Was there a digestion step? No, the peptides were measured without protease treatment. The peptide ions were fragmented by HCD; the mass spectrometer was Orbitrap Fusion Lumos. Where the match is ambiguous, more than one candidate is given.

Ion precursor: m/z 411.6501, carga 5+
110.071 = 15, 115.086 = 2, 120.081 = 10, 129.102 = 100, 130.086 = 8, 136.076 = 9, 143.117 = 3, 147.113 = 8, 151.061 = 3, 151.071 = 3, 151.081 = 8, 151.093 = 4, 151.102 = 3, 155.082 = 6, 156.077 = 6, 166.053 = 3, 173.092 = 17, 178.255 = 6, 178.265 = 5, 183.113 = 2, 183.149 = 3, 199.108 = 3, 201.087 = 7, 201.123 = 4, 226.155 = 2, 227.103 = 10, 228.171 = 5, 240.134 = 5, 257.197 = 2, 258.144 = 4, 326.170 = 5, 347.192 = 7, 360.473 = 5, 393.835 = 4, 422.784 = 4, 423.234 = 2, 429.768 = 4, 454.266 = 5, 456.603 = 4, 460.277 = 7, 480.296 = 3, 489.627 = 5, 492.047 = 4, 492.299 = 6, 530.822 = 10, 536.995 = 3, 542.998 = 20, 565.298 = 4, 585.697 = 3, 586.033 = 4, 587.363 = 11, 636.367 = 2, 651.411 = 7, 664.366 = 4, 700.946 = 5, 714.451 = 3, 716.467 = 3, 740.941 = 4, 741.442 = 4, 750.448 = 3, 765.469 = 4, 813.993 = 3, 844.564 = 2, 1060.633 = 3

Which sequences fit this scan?
AEVKPEVKISEKKKIAEK
Match probability: 99%

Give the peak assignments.
129.102 y1-H2O; 542.998 y14 3+; 173.092 a2; 587.363 y10 2+; 530.822 y9 2+; 130.086 y1-NH3; 147.113 y1; 347.192 y3; 201.087 b2; 460.277 y4; 651.411 y11 2+; 489.627 b13 3+; 454.266 internal-EVKP; 700.946 y12 2+; 326.170 internal-PEV; 586.033 y15 3+ iso1; 422.784 y7 2+; 258.144 y2-H2O; 765.469 y13 2+; 716.467 y6; 813.993 y14 2+; 1060.633 y9; 585.697 y15 3+; 844.564 y7

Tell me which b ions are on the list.
b2 and b13.

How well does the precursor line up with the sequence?
By calculation the m/z is 411.6502, which means an error of -0.3 ppm.

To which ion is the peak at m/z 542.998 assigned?
For m/z 542.998, the assignment is y14 3+: the last 14 residues (PEVKISEKKKIAEK), charge 3+.